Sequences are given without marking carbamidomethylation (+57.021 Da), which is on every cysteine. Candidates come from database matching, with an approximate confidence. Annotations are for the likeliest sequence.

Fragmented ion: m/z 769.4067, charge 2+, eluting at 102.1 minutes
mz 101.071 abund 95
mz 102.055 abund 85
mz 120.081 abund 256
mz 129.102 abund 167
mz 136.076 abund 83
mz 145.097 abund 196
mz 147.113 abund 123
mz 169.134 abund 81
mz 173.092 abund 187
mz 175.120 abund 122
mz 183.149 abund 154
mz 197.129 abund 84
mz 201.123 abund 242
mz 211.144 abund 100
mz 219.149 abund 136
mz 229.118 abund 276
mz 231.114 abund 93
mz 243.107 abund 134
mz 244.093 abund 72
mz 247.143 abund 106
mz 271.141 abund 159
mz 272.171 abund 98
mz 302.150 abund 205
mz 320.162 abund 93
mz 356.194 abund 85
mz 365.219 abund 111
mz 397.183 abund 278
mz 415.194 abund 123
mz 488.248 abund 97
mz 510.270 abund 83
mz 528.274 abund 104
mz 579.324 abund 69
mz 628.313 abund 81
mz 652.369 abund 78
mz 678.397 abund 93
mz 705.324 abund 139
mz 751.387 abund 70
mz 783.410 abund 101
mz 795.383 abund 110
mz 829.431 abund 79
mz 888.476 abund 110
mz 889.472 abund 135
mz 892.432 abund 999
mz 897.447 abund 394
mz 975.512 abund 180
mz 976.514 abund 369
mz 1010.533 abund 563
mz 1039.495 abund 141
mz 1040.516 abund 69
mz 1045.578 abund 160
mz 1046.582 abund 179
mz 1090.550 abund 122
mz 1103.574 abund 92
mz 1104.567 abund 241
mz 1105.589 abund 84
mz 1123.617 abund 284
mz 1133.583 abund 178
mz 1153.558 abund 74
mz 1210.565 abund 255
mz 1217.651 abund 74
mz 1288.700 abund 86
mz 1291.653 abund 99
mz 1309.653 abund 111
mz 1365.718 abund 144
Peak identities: y1+ +K 147.113 | y3+ +AF 365.219 | y6+ +SSI 652.369 | y7+ +M 783.410 | y8+ +N 897.447 | y9+ +I 1010.533 | y10+ +I 1123.617 | y14+ 1365.718 | b2+ +TA 173.092 | b6+ 415.194 | b7+ +I 528.274 | y1-H2O+ 129.102 | b6-H2O+ 397.183 | b7-H2O+ 510.270 | a2+ 145.097 | internal AGGG 243.107 | imm. F 120.081
Putative IDs: {"TAGGGAIINMSSIAFK": "99%"}
Molecular formula: C67H112N18O21S; Theoretical neutral mass: 1536.7970 Da; Mass error: +1.2 ppm; Bonds covered: 8 of 15; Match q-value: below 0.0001; Observed mass: 1536.799 Da
Likely interfering peptide: FTALQSGEIDVLSR (2+, m/z 768.41): y1+ 175.120 | b3+ 320.162 | y8+ 888.476 | y9+ 975.512 | y10+ 1103.574

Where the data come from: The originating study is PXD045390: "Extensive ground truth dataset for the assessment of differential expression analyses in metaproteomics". The protease here was trypsin. Mass spectrometer: Orbitrap Exploris 480. Fragmentation method: HCD.